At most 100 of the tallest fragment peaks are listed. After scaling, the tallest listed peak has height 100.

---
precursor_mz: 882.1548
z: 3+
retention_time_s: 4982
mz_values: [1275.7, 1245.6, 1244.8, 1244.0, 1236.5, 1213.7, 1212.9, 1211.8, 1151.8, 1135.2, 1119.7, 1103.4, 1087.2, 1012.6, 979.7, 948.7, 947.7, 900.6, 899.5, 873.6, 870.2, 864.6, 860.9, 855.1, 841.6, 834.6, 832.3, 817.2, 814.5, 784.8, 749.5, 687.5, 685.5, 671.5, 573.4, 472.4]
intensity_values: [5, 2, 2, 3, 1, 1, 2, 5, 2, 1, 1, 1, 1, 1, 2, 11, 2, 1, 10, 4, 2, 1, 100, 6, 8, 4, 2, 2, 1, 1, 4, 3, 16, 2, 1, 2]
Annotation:
y4+: 749.5
y9+: 1275.7
y11++ +IK[TMT6plex]: 873.6
y13++ +PD: 979.7
y16++ +ETN: 1151.8
b2+ +[TMT6plex]-LE: 472.4
b4+ +TN: 687.5
b6+ +PD: 899.5
b8++ +IK[TMT6plex]: 685.5
b11++ +PSN: 834.6
b13++ +VE: 948.7
b6+ 13C: 900.6
Match: [TMT6plex]-LETNPDIK[TMT6plex]PSNVEPM[Oxidation]EK[TMT6plex]
Est. probability: 0.99
Cleavages seen: 7 of 16 | Source protein: Guanine nucleotide-binding protein-like 3 (GNL3, Q9BVP2) | Protein positions: 92-108 | Precursor neutral mass: 2643.443 Da

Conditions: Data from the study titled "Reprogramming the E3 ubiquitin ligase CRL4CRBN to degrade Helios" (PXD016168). Sample source (organism): Homo sapiens. Experimental condition: run type: fraction series; strain: Jurkat; material: cells; health: T-cell acute lymphoblastic leukemia cell line; time: 4 hours; tmt channels: vehicle (DMSO) x3, ALV1 1 µM, ALV2 1 µM; fraction: 14. Peptides were generated by digestion with trypsin. Instrument: Orbitrap Fusion Lumos; fragmentation: CID. Expect fragment mass errors of up to 0.5 m/z.